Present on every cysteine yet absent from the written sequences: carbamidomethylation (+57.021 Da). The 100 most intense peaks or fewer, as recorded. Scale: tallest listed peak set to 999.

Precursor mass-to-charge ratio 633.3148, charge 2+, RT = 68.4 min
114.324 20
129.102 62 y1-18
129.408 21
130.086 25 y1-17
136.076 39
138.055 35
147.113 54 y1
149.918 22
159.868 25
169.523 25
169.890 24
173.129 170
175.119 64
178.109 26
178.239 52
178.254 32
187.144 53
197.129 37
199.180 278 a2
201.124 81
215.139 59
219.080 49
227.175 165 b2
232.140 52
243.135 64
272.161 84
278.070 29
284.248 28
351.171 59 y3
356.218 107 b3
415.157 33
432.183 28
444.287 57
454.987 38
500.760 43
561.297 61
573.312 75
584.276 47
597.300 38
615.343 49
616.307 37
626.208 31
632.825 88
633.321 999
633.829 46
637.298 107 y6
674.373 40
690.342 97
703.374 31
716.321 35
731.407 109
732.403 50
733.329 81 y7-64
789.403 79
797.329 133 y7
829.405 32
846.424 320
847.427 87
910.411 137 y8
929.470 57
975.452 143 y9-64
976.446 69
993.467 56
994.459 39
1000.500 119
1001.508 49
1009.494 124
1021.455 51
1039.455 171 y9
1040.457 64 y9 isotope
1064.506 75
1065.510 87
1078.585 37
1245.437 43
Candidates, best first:
#1 LLELCSAQGM[+15.9949]K [firm, 99%]
Mods: oxidation on M10; Elemental formula: C52H92N14O18S2; Calculated mass: 1264.6155 Da; Explained intensity: 26%; Bonds covered: 6 of 10; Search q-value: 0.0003; Protein match: Methionine synthase reductase (mtrr-1, Q17574); Location: 405-415; Organism: Caenorhabditis elegans; Measured neutral mass: 1264.615 Da; Order not shown by the fragments: S6-Q8, G9-M10

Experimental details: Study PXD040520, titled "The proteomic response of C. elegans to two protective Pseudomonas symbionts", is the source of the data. The sample analysed here came from Caenorhabditis elegans. Proteins were proteolysed with trypsin. Note that the data were acquired on Orbitrap Fusion Lumos with HCD fragmentation.